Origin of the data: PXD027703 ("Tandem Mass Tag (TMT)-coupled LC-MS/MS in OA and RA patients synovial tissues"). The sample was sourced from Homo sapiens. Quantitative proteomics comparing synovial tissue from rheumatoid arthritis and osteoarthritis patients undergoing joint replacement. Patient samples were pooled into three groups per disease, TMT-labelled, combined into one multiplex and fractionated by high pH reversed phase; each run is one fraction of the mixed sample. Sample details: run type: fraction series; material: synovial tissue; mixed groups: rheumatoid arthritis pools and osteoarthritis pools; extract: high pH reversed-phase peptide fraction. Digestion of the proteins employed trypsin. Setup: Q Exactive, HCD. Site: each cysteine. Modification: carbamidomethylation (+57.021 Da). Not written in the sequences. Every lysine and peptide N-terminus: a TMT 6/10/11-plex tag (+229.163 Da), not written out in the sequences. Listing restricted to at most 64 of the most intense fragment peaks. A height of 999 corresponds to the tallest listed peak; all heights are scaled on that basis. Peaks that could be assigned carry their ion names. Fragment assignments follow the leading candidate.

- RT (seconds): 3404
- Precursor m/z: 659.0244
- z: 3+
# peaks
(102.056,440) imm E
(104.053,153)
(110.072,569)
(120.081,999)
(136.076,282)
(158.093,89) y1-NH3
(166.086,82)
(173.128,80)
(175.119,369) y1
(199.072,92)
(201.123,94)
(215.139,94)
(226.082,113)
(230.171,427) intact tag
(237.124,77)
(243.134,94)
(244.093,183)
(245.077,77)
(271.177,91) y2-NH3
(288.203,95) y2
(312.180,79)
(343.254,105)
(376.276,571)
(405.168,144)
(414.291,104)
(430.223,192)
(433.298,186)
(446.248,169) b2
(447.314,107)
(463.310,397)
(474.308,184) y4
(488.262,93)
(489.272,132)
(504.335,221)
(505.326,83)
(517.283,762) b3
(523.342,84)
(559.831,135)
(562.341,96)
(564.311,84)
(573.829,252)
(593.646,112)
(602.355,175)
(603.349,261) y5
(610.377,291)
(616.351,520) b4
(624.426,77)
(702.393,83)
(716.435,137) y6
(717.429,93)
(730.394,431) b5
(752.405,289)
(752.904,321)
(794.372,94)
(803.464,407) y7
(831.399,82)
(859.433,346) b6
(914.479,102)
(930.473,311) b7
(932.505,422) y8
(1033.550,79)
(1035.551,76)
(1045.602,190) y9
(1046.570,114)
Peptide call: TDAVNEALESLESVLR (confident, 99%)
Modified residues: only the fixed ones
Chemical formula: C81[13C]4H144N21[15N]O31
Monoisotopic mass: 1974.0472 Da
Explained intensity: 41%
Bond coverage: 13 of 15
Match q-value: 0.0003
Protein match: Utrophin (UTRN, P46939)
Species: Homo sapiens
Precursor neutral mass: 1974.051 Da
Residues whose order the peaks leave open: T1-D2, S13-V14